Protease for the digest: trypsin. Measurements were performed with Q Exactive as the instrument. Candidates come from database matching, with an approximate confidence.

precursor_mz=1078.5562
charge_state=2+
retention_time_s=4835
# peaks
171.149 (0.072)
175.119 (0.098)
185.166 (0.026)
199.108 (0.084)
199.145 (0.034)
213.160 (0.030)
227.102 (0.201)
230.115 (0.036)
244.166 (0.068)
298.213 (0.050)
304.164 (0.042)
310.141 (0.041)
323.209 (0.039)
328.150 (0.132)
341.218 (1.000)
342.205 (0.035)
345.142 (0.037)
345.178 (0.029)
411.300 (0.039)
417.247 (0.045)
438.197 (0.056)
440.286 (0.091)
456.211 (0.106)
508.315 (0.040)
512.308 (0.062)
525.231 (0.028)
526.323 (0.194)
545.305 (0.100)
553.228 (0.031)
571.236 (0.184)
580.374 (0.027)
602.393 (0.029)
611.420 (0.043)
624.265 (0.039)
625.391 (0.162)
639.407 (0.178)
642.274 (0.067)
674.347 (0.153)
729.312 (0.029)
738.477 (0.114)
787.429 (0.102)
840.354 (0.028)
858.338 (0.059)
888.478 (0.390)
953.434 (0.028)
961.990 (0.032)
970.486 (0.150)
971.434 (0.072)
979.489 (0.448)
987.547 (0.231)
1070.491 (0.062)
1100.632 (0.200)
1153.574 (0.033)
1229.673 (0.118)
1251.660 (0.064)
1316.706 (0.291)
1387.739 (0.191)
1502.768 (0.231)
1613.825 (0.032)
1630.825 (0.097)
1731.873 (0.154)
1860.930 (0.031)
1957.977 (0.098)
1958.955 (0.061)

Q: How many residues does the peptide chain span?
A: Number of residues: 19.

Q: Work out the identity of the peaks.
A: 175.119 = y1, 304.164 = y2, 417.247 = y3, 545.305 = y4, 674.347 = y5, 787.429 = y6, 888.478 = y7, 987.547 = y8, 1100.632 = y9, 1229.673 = y10, 1316.706 = y11, 1387.739 = y12, 1502.768 = y13, 1630.825 = y14, 1731.873 = y15, 1860.930 = y16, 1957.977 = y17, 979.489 = y17++, 199.145 = b2, 970.486 = y17-H2O++, 171.149 = a2, 185.166 = internal-LV-CO, 199.108 = internal-PE-CO, 213.160 = internal-LV, 227.102 = internal-PE, 230.115 = internal-TQ, 310.141 = internal-PET-H2O, 328.150 = internal-PET, 342.205 = internal-ELV, 345.142 = internal-TQD, 456.211 = internal-PETQ, 571.236 = internal-PETQD, 642.274 = internal-PETQDA

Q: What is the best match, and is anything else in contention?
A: VVPETQDASELVTLEQLER, 99%

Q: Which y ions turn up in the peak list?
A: y1, y2, y3, y4, y5, y6, y7, y8, y9, y10, y11, y12, y13, y14, y15, y16 and y17.

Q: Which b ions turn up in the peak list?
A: b2.

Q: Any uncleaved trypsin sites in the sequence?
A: No missed sites.

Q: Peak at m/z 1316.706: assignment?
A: The peak at m/z 1316.706 comes from y11, that is, the last 11 residues (SELVTLEQLER), charge 1+.